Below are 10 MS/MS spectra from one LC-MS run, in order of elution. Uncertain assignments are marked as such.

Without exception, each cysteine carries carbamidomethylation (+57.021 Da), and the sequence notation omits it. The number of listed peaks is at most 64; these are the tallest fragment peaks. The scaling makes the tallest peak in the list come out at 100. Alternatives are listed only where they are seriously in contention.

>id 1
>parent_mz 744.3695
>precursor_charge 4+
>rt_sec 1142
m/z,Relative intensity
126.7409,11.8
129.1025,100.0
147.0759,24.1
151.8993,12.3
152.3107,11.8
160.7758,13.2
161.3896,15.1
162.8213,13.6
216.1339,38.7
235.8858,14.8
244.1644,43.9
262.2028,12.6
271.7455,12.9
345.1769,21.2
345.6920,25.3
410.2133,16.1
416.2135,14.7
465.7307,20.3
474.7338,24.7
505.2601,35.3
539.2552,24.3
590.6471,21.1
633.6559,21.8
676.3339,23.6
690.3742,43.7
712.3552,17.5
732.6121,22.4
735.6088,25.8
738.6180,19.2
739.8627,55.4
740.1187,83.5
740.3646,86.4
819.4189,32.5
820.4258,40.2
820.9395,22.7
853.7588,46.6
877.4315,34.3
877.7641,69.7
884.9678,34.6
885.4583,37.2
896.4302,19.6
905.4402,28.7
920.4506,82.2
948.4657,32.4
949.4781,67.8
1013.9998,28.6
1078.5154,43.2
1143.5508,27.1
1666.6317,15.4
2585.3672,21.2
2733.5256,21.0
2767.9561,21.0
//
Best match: SKEAPKRKAQAVSEEEEEEEGKSSSPK - very likely, 90%
Matched intensity: 71% | Cleavage: one end was not made by the enzyme
What each peak is: 129.10 y1-H2O, 216.13 b2, 244.16 y2, 345.18 b3, 345.69 y7^2+, 410.21 y8^2+, 416.21 b4, 465.73 y9-H2O^2+, 474.73 y9^2+, 505.26 y5, 539.26 y10^2+, 676.33 b18^3+, 690.37 y7, 739.86 prec-H2O^4+, 740.12 prec-NH3^4+, 740.36 prec-NH3^4+ isotope, 819.42 y8, 820.43 b15^2+, 853.76 y23^3+, 877.43 y24^3+, 877.76 y24^3+ isotope, 884.97 b16^2+, 920.45 y25^3+, 948.47 y9, 949.48 b17^2+, 1014.00 b18^2+, 1078.52 b19^2+

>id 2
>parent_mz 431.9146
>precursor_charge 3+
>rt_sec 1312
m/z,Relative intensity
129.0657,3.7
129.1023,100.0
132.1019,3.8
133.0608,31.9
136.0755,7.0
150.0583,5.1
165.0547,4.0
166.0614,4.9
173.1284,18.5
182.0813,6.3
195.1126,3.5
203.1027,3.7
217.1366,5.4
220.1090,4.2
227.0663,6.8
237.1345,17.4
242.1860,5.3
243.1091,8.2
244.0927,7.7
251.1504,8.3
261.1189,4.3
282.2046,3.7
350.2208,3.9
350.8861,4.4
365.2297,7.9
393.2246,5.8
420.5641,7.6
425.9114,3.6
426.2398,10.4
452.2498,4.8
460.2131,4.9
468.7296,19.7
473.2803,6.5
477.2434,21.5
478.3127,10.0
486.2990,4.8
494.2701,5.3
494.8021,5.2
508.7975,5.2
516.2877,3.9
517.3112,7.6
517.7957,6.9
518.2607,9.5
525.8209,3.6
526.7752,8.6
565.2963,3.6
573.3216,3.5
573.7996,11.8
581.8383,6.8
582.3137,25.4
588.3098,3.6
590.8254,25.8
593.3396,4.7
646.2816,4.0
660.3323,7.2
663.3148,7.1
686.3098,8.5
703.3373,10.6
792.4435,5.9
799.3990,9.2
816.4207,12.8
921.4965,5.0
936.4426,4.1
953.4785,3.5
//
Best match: IKVHLDKAQQN - near certain, 99%
Matched intensity: 50% | Cleavage: one end was not made by the enzyme
What each peak is: 133.06 y1, 237.13 int. VH, 242.19 b2, 243.11 y2-H2O, 244.09 y2-NH3, 251.15 int. HL, 261.12 y2, 350.22 int. VHL, 365.23 int. KVH, 425.91 prec-H2O^3+, 426.24 prec-NH3^3+, 460.21 y4, 468.73 y8-NH3^2+, 477.24 y8^2+, 478.31 b4, 494.27 int. HLDK, 508.80 b9-NH3^2+, 517.31 b9^2+, 518.26 y9-NH3^2+, 526.78 y9^2+, 582.31 y10-NH3^2+, 588.31 y5, 590.83 y10^2+, 686.31 y6-NH3, 703.34 y6, 799.40 y7-NH3, 816.42 y7, 953.48 y8

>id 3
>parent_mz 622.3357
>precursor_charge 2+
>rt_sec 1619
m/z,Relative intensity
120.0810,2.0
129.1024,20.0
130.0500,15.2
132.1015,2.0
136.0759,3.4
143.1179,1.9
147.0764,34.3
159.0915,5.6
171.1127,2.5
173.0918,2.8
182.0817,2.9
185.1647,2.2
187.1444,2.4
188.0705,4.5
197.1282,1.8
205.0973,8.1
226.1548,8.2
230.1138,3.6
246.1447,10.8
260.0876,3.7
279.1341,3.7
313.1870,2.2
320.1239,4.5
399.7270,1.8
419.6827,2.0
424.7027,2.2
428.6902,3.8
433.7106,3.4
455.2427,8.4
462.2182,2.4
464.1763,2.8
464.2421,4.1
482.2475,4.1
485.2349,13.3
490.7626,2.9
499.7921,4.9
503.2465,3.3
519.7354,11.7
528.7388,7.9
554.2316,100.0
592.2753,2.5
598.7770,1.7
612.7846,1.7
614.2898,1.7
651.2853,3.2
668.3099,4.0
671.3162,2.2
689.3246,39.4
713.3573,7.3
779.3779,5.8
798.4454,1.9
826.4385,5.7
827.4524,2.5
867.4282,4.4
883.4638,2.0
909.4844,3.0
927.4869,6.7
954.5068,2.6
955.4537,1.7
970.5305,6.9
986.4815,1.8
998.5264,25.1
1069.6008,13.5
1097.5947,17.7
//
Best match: VAREQEITAVQ - near certain, 99%
Matched intensity: 33% | Cleavage: one end was not made by the enzyme
What each peak is: 130.05 y1-NH3, 143.12 a2, 147.08 y1, 171.11 b2, 246.14 y2, 455.24 b8-H2O^2+, 490.76 b9-H2O^2+, 713.36 b6, 798.45 a7, 826.44 b7, 909.48 b8-H2O, 927.49 b8, 970.53 a9, 998.53 b9, 1069.60 a10, 1097.59 b10

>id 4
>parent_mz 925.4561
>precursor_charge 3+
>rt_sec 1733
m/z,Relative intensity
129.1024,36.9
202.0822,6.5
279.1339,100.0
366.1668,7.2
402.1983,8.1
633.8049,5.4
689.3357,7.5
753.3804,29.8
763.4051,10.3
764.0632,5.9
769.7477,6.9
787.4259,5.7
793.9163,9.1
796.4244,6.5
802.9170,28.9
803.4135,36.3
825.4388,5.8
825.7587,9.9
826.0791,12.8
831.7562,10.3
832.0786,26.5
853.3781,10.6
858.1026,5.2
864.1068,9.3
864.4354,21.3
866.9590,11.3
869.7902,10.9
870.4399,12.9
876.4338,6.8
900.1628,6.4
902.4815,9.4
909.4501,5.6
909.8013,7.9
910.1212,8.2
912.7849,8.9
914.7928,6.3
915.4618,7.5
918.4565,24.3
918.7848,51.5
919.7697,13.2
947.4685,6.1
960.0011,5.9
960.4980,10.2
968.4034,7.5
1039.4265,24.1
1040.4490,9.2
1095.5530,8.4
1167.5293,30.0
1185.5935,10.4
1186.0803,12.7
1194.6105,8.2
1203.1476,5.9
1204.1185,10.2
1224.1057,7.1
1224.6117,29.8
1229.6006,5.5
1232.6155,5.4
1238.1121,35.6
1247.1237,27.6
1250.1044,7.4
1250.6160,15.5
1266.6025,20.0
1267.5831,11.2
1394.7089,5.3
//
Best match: SGKETICRVTGGMKVKADRDESSPY via the M+3 peak - very likely, 90%
Matched intensity: 61%
What each peak is: 279.13 y2, 366.17 y3, 402.20 b4, 633.80 y11^2+, 689.34 b13^2+, 753.38 b14^2+, 793.92 b15-H2O^2+, 802.92 b15^2+, 803.41 b15^2+ isotope, 853.38 y7, 866.96 b16^2+, 876.43 y23^3+, 902.48 b17^2+, 918.46 prec-H2O^3+, 918.78 prec-NH3^3+, 960.00 b18^2+, 960.50 b18^2+ isotope, 968.40 y8, 1039.43 y9, 1095.55 b20^2+, 1167.53 y10, 1185.59 y21^2+, 1194.61 b22-H2O^2+, 1229.60 b12-NH3, 1238.11 b23-H2O^2+, 1247.12 b23^2+, 1250.10 y22^2+, 1250.62 y22^2+ isotope, 1266.60 y11, 1394.71 y12

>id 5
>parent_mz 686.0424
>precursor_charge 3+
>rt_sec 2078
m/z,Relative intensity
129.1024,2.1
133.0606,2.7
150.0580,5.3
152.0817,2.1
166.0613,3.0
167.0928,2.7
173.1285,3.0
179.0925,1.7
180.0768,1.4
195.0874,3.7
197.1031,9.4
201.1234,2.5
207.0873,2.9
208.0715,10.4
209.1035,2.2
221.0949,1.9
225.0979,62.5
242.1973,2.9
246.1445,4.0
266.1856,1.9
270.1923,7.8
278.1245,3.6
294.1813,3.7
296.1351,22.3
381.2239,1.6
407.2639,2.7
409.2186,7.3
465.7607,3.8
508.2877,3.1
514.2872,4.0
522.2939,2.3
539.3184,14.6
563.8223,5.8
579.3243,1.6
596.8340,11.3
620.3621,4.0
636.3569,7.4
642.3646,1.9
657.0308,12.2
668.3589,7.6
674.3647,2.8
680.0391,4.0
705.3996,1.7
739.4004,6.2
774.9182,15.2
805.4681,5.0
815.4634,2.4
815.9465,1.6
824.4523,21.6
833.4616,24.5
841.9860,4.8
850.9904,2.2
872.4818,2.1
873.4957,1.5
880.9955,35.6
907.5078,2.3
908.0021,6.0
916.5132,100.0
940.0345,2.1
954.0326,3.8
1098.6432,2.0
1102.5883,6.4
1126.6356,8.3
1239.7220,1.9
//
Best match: SHALVAGIDRYPRKVTAAM - near certain, 99%
Matched intensity: 68% | Cleavage: one end was not made by the enzyme
What each peak is: 150.06 y1, 173.13 int. VT-CO, 197.10 a2, 201.12 int. VT, 207.09 b2-H2O, 209.10 int. HA, 221.09 y2, 225.10 b2, 278.12 b3-H2O, 296.14 b3, 381.22 a4, 409.22 b4, 508.29 b5, 579.32 b6, 596.83 y10^2+, 657.03 y18^3+, 680.04 prec-H2O^3+, 739.40 y13^2+, 774.92 y14^2+, 815.95 y15-NH3^2+, 824.45 y15^2+, 872.48 y16-NH3^2+, 873.50 y8, 881.00 y16^2+, 907.51 y17-H2O^2+, 908.00 y17-NH3^2+, 916.51 y17^2+, 954.03 b18^2+

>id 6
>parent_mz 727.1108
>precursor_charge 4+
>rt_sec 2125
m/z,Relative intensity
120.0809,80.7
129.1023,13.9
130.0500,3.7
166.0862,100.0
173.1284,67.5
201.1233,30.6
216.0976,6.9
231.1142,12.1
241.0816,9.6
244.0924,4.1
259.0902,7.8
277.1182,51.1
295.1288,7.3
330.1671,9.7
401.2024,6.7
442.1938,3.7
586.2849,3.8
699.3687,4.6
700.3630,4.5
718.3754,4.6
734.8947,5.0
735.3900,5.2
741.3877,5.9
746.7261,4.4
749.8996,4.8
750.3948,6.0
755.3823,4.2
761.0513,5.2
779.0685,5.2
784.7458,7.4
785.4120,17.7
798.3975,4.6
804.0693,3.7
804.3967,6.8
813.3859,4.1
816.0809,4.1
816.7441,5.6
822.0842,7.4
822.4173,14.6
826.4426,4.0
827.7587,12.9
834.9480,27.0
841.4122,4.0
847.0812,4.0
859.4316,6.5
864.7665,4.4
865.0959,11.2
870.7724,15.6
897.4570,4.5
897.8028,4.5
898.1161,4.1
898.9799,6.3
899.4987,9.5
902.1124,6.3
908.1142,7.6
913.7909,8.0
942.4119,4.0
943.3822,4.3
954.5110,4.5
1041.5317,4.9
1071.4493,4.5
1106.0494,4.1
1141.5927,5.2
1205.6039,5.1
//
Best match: SLEAQGIKADRETVAVKPTENNEEEF via the M+1 peak - very likely, 95%
Matched intensity: 71%
What each peak is: 120.08 immonium F, 166.09 y1, 173.13 a2, 201.12 b2, 216.10 int. EN-CO, 241.08 int. EE-H2O, 244.09 int. EN, 259.09 int. EE, 277.12 y2-H2O, 295.13 y2, 330.17 b3, 401.20 b4, 442.19 int. PTEN, 586.28 b6, 699.37 b7, 700.36 b13^2+, 741.39 b14-NH3^2+, 746.73 b21^3+, 749.90 b14^2+, 750.39 b14^2+ isotope, 784.75 b22^3+, 785.41 b15^2+, 826.44 b16-NH3^2+, 827.76 b23^3+, 834.95 b16^2+, 870.77 b24^3+, 902.11 y24^3+, 913.79 b25^3+

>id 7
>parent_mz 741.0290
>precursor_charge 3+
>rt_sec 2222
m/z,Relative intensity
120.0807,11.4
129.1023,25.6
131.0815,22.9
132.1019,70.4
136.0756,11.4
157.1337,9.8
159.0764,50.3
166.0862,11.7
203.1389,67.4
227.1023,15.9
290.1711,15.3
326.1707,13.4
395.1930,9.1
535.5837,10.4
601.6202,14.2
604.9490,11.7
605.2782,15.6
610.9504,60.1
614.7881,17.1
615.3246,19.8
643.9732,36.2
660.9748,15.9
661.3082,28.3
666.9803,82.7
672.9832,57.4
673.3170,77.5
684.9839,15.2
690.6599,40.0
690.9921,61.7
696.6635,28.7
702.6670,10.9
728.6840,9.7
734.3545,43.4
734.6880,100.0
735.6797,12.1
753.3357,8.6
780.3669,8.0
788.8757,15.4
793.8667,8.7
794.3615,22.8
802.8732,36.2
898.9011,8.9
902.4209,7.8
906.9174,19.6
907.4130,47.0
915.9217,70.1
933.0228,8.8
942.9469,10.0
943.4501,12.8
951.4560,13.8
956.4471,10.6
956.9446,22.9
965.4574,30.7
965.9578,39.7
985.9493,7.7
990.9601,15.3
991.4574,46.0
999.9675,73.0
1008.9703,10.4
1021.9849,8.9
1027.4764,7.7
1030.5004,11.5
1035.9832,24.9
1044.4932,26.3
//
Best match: QEEERERRDNYVPEVSAL via the M+2 peak - very likely, 90%
Matched intensity: 51%
What each peak is: 131.08 int. SA-CO, 132.10 y1, 136.08 immonium Y, 159.08 int. SA, 203.14 y2, 227.10 int. PE, 290.17 y3, 326.17 int. VPE, 614.79 b9^2+, 734.35 prec-H2O^3+, 734.69 prec-NH3^3+, 753.34 b11^2+, 793.87 b12-H2O^2+, 794.36 b12-NH3^2+, 802.87 b12^2+, 906.92 b14-H2O^2+, 907.41 b14-NH3^2+, 915.92 b14^2+, 956.45 b15-H2O^2+, 956.94 b15-NH3^2+, 965.46 b15^2+, 965.96 b15^2+ isotope, 999.97 b16-H2O^2+, 1008.97 b16^2+, 1035.98 b17-NH3^2+, 1044.49 b17^2+

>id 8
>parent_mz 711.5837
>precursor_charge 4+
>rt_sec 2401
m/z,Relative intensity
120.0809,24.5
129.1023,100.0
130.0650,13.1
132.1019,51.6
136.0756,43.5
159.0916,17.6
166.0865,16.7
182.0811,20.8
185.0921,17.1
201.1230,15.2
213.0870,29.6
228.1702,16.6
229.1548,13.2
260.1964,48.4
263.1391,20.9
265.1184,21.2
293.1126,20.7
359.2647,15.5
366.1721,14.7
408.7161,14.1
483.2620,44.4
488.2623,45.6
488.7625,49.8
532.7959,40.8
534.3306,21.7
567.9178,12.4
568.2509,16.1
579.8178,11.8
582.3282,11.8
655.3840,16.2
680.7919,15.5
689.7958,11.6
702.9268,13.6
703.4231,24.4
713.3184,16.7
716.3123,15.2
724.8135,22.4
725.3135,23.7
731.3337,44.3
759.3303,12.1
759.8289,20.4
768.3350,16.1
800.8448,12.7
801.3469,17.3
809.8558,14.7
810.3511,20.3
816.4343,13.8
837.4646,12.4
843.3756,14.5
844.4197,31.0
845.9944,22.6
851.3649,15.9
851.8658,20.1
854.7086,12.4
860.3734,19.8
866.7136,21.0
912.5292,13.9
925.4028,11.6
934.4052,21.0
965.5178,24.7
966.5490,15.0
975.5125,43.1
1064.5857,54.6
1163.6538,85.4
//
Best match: YEDEKHSLNSSSASTTEPDFQKDIL via the M+2 peak - toss-up, 60%
What each peak is: 120.08 immonium F, 132.10 y1, 136.08 immonium Y, 265.12 a2, 293.11 b2, 488.26 y8^2+, 488.76 y8^2+ isotope, 680.79 b12-NH3^2+, 716.31 b13-NH3^2+, 724.81 b13^2+, 725.31 b13^2+ isotope, 731.33 int. PDFQKD, 759.33 b14-H2O^2+, 759.83 b14-NH3^2+, 768.34 b14^2+, 809.86 b15-H2O^2+, 810.35 b15-NH3^2+, 860.37 b16-H2O^2+, 975.51 y8

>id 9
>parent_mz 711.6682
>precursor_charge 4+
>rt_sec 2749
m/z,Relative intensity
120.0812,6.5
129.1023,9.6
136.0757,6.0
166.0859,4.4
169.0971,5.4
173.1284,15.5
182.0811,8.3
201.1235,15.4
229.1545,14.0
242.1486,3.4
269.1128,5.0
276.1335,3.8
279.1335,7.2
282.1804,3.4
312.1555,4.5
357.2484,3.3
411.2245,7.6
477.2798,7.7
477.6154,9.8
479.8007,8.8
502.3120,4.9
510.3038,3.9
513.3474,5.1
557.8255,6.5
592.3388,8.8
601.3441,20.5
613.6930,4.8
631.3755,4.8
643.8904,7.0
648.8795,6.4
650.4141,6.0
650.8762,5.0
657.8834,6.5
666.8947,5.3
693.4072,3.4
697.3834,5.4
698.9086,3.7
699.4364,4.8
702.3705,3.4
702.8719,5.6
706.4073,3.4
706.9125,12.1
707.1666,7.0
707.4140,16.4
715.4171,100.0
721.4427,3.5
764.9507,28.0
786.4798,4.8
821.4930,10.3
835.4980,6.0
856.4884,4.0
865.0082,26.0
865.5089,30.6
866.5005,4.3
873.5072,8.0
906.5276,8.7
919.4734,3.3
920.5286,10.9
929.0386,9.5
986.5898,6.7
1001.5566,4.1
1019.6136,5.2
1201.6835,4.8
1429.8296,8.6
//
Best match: LSEKKISSIQSIVPALEIANAHRKPL via the M+1 peak - near certain, 99%
Matched intensity: 81%
What each peak is: 169.10 int. PA, 173.13 a2, 201.12 b2, 229.15 y2, 242.15 int. IQ, 282.18 int. PAL, 312.16 b3-H2O, 357.25 y3, 411.22 int. PALE, 477.28 y13^3+, 477.62 y13^3+ isotope, 510.30 y9^2+, 513.35 y4, 557.83 b10^2+, 592.34 b11-H2O^2+, 601.34 b11^2+, 631.38 y11^2+, 648.88 b12-H2O^2+, 650.41 y5, 657.88 b12^2+, 666.89 y12^2+, 698.91 b13-NH3^2+, 699.44 b6, 706.41 y13-H2O^2+, 706.91 prec-H2O^4+, 707.17 prec-NH3^4+, 707.41 b13^2+, 715.42 y13^2+, 721.44 y6, 764.95 y14^2+, 786.48 b7, 821.49 y15^2+, 835.50 y7, 856.49 b8-NH3, 865.01 y16^2+, 865.51 y16^2+ isotope, 873.51 b8, 906.53 y8, 920.53 y17-NH3^2+, 929.04 y17^2+, 986.59 b9, 1019.61 y9, 1201.68 b11, 1429.83 y13

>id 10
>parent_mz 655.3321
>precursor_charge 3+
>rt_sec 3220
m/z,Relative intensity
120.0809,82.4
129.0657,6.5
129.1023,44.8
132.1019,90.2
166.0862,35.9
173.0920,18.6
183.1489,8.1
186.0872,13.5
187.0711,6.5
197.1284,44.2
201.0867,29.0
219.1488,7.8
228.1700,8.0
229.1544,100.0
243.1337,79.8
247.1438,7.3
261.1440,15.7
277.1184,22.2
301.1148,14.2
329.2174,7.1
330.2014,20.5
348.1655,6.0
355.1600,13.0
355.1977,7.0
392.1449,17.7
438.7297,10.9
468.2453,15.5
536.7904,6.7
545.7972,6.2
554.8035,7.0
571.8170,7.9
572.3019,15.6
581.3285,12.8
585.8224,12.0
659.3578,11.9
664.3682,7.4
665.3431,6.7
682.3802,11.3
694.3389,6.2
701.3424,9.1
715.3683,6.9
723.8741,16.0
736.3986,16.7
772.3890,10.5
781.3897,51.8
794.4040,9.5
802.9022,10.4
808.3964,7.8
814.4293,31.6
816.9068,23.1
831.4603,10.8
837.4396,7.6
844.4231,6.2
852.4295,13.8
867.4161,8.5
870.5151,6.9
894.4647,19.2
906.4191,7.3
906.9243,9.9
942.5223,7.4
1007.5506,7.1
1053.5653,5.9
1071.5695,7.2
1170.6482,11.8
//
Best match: KVTQDELKEVFEDAAEI - near certain, 99%
Matched intensity: 53% | Cleavage: one end was not made by the enzyme
What each peak is: 120.08 immonium F, 132.10 y1, 173.09 int. AE-CO, 187.07 int. DA, 201.09 int. AE, 219.15 int. VF-CO, 228.17 b2, 243.13 y2-H2O, 247.14 int. VF, 261.14 y2, 277.12 int. FE, 329.22 b3, 392.14 int. FED, 572.30 b5, 585.82 b10^2+, 659.36 b11^2+, 701.34 b6, 715.37 b12-NH3^2+, 723.87 b12^2+, 772.39 b13-H2O^2+, 781.39 b13^2+, 808.40 b14-NH3^2+, 814.43 b7, 816.91 b14^2+, 852.43 b15^2+, 942.52 b8, 1053.57 b9-H2O, 1071.57 b9

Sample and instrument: Taxon: Homo sapiens. Anti-HA immunoprecipitation from HEK 293T cells; S-trap digestion with chymotrypsin, reduction and alkylation, Oasis HLB cleanup; nanoAcquity nanoLC on Q Exactive Plus, DDA Top10; Proteome Discoverer search for arginine methylation. Protease for the digest: chymotrypsin. The technique used to fragment the peptides was HCD.